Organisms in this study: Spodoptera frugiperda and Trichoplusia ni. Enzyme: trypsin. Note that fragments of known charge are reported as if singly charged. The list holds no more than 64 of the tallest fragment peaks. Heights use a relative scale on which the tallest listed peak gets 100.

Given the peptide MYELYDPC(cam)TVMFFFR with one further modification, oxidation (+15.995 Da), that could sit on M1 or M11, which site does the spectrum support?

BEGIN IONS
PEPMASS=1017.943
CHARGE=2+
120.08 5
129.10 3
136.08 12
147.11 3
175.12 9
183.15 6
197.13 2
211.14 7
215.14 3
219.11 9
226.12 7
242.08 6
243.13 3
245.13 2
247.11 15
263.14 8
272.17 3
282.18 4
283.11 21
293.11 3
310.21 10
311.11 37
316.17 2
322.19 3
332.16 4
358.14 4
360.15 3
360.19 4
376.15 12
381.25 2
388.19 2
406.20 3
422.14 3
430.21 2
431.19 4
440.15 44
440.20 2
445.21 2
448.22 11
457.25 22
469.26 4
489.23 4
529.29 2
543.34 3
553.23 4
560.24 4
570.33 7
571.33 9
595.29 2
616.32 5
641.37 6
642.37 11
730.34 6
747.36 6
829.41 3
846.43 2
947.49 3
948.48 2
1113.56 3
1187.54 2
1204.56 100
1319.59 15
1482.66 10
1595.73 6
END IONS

The observation of b2+ at 311.11, b3+ at 440.15 and y9+ at 1204.56 is consistent with M1 and inconsistent with M11. M1 is the site: M(ox)YELYDPC(cam)TVMFFFR.

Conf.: 99%
Fragment annotation: 120.08 -> imm. F, 136.08 -> imm. Y, 175.12 -> y1+, 215.14 -> int EL-CO, 243.13 -> int EL, 247.11 -> b2-CH4SO+, 283.11 -> a2+, 293.11 -> int YE, 311.11 -> b2+, 322.19 -> y2+, 376.15 -> b3-CH4SO+, 388.19 -> int YEL-H2O, 406.20 -> int YEL, 422.14 -> b3-H2O+, 440.15 -> b3+, 469.26 -> y3+, 489.23 -> b4-CH4SO+, 553.23 -> b4+, 616.32 -> y4+, 730.34 -> y5-NH3+, 747.36 -> y5+, 829.41 -> y6-NH3+, 846.43 -> y6+, 947.49 -> y7+, 1187.54 -> y9-NH3+, 1204.56 -> y9+, 1319.59 -> y10+, 1482.66 -> y11+, 1595.73 -> y12+